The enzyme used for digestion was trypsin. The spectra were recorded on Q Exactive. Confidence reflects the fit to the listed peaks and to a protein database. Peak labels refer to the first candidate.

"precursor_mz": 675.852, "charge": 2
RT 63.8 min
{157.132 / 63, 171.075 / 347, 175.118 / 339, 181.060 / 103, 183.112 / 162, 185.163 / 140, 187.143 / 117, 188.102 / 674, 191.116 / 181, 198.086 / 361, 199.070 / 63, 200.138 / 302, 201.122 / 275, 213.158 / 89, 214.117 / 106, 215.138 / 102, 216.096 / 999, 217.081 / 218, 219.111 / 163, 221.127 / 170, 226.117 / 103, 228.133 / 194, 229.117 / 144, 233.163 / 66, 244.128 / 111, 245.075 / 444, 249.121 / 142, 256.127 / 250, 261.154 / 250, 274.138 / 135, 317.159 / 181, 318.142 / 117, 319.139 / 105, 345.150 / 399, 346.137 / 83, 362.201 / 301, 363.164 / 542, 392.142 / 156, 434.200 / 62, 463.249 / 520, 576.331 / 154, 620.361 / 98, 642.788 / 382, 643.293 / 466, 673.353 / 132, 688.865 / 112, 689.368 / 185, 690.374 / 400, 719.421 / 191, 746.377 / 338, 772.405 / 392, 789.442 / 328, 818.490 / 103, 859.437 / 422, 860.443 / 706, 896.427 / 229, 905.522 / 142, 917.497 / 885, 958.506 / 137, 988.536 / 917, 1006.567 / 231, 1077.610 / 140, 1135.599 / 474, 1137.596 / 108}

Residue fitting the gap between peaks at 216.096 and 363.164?
The step is 147.068; phenylalanine (F) has residue mass 147.068 and matches it.

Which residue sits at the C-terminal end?
K, that is, lysine.

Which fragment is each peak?
- 187.143: internal LT-CO
- 188.102: a2
- 191.116: internal FA-CO
- 198.086: b2-H2O
- 199.070: b2-NH3
- 200.138: internal NL-CO
- 214.117: internal VN
- 215.138: internal LT
- 216.096: b2
- 219.111: internal FA
- 221.127: internal TF-CO
- 228.133: internal NL
- 244.128: y2-NH3
- 249.121: internal TF
- 261.154: y2
- 345.150: b3-H2O
- 346.137: b3-NH3
- 362.201: y3
- 363.164: b3
- 434.200: b4
- 463.249: y4
- 576.331: y5
- 673.353: y6-NH3
- 690.374: y6
- 789.442: y7
- 917.497: y9
- 988.536: y10
- 1135.599: y11

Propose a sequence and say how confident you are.
NTFAGAVNLTTNK, probability 99%

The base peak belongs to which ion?
Peak m/z 216.096 -> b2: the first 2 residues (NT), charge 1+.

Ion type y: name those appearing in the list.
y2, y3, y4, y5, y6, y7, y9, y10 and y11.